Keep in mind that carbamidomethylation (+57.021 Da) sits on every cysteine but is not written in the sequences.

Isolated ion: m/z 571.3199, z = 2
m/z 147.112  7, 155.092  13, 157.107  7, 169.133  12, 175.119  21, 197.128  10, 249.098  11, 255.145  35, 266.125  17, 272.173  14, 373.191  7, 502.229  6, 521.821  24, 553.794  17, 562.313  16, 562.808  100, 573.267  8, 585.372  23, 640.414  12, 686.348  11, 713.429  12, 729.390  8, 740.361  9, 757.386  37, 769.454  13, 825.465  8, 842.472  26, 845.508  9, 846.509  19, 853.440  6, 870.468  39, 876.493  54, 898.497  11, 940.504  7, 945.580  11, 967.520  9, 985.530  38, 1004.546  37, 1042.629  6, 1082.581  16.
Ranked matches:
1. RSEEALALPR - 0.99
PTMs: none
Chemical formula: C48H84N16O16
Theoretical neutral mass: 1140.6251 Da
Mass error: +0.1 ppm
Explained intensity: 57%
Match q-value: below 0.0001
Protein match: Bifunctional epoxide hydrolase 2 (Ephx2, P34914)
Position in protein: 25-34
Species: Mus musculus
Neutral mass: 1140.625 Da
Order taken from the database: none
Peaks accounted for:
m/z 147.112  7 (n/a), 155.092  13 (n/a), 157.107  7 (y(1)-18), 169.133  12 (n/a), 175.119  21 (y(1)), 197.128  10 (n/a), 249.098  11 (n/a), 255.145  35 (y(2)-17), 266.125  17 (n/a), 272.173  14 (y(2)), 373.191  7 (n/a), 502.229  6 (b(4)), 521.821  24 (n/a), 553.794  17 (n/a), 562.313  16 (parent-18^2+), 562.808  100 (parent-17^2+), 573.267  8 (b(5)), 585.372  23 (n/a), 640.414  12 (y(6)), 686.348  11 (b(6)), 713.429  12 (n/a), 729.390  8 (a(7)), 740.361  9 (b(7)-17), 757.386  37 (b(7)), 769.454  13 (y(7)), 825.465  8 (n/a), 842.472  26 (a(8)), 845.508  9 (n/a), 846.509  19 (n/a), 853.440  6 (b(8)-17), 870.468  39 (b(8)), 876.493  54 (n/a), 898.497  11 (y(8)), 940.504  7 (n/a), 945.580  11 (n/a), 967.520  9 (b(9)), 985.530  38 (y(9)), 1004.546  37 (n/a), 1042.629  6 (n/a), 1082.581  16 (n/a).

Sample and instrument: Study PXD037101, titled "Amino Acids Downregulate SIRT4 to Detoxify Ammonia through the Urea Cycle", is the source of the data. The biological material was derived from Mus musculus. The digestion used trypsin. Note that the data were acquired on Orbitrap Fusion Lumos with HCD fragmentation.